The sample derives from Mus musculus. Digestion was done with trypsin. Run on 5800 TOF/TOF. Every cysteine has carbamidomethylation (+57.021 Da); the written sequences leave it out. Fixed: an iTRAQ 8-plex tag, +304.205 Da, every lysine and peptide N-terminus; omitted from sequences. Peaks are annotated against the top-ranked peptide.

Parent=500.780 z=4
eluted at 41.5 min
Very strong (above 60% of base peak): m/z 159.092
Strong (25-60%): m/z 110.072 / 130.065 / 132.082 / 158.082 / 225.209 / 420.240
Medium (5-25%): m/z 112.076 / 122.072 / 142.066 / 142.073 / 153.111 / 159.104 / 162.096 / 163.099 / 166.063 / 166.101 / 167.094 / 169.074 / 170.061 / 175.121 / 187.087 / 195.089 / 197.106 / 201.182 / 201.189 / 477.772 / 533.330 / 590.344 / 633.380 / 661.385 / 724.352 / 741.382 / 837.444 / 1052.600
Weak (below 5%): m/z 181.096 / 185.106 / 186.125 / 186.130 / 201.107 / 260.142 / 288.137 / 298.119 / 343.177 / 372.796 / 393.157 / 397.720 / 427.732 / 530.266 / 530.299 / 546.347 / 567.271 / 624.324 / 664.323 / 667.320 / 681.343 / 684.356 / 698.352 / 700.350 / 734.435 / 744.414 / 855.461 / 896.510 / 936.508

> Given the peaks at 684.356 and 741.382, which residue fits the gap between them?
The gap is 57.026, which matches glycine (G), residue mass 57.021.

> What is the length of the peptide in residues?
15 residues long.

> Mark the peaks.
110.07	imm. H
159.09	imm. W
175.12	y1
420.24	b1
427.73	y7^2
530.27	y4-17
533.33	b2
590.34	b3
661.39	b4
667.32	y5-17
684.36	y5
724.35	y6-17
741.38	y6
744.41	b5-18
837.44	y7-17
936.51	y8-17
1052.60	y9

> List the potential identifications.
  DLGATWVVLGHSERR, 0.99